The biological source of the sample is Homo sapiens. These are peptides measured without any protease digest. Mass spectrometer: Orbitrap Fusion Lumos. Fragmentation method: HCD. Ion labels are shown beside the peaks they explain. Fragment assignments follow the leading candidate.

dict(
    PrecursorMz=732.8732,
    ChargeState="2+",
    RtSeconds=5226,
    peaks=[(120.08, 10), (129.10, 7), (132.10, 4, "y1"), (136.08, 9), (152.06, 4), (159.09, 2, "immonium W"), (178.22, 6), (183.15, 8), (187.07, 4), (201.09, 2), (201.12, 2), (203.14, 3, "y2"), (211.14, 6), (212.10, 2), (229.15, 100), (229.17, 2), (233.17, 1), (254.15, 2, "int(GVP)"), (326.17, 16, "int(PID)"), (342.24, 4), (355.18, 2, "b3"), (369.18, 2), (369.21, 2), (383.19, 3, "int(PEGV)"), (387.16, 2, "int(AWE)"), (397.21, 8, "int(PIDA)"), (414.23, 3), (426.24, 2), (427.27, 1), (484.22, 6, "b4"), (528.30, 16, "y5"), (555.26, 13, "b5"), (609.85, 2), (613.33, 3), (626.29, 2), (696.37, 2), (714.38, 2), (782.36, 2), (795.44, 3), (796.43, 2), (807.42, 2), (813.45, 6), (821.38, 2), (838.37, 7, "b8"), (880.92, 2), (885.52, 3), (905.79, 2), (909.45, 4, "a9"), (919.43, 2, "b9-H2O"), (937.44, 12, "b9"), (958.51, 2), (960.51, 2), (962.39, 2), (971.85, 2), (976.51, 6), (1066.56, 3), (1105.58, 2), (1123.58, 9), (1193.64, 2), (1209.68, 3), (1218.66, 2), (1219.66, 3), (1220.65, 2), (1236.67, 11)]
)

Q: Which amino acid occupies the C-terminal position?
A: Residue: leucine or isoleucine (L/I).

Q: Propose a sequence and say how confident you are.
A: PAWEAPEGVPIDAI
Certainty: near certain, 99%

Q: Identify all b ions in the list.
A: b3, b4, b5, b8 and b9.

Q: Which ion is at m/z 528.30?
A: The identity of the m/z 528.30 peak is y5: the last 5 residues (PIDAI), charge 1+.

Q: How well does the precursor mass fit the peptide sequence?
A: The m/z calculates to 732.8721, so the error is +1.5 ppm.